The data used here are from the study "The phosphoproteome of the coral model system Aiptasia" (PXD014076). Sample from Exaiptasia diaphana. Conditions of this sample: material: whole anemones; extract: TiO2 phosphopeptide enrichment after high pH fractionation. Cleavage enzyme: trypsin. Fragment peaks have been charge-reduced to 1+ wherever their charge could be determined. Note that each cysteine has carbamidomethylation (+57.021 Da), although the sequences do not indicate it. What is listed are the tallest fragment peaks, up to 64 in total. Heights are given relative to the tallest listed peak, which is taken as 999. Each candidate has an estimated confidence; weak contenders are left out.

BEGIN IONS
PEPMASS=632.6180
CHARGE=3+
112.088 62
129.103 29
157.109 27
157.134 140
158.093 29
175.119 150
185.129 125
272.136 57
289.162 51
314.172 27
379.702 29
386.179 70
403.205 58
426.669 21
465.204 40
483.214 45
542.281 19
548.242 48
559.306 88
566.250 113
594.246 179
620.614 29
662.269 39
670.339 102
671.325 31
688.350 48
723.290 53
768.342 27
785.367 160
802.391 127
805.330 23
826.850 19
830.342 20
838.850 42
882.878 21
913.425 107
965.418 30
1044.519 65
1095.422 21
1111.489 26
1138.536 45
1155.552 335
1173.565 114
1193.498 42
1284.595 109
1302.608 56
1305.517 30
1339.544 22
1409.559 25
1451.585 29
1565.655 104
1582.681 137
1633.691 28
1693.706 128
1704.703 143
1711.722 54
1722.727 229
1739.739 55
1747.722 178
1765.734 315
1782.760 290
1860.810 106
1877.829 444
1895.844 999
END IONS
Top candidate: IAELEEELENERNNR and a calcium ion in place of two protons (+37.947 Da), position not fixed by the fragments 0.90
Marked peaks: parent = 1895.84 | y9-H2O = 1155.55 | y14-NH3 = 1765.73 | y14 = 1782.76 | b5 = 594.25 | y6-NH3 = 785.37 | y1 = 175.12 | b14-NH3 = 1704.70 | a2 = 157.13 | y12 = 1582.68 | y13-H2O = 1693.71 | y6 = 802.39 | b2 = 185.13 | y9 = 1173.57 | a5 = 566.25 | y10-H2O = 1284.60 | y7-H2O = 913.43 | y12-NH3 = 1565.66 | y5-H2O = 670.34 | y4 = 559.31 | y3-NH3 = 386.18 | y8 = 1044.52 | imm R-NH3 = 112.09 | y3 = 403.21 | y2-NH3 = 272.14 | y10 = 1302.61 | y13 = 1711.72 | b6 = 723.29 | y2 = 289.16 | y5 = 688.35 | y5-NH3 = 671.33 | b8 = 965.42 | y1-NH3 = 158.09 | y11-H2O = 1451.59 | b3 = 314.17 | y1-H2O = 157.11 | y14-H2O++ = 882.88 | y4-NH3 = 542.28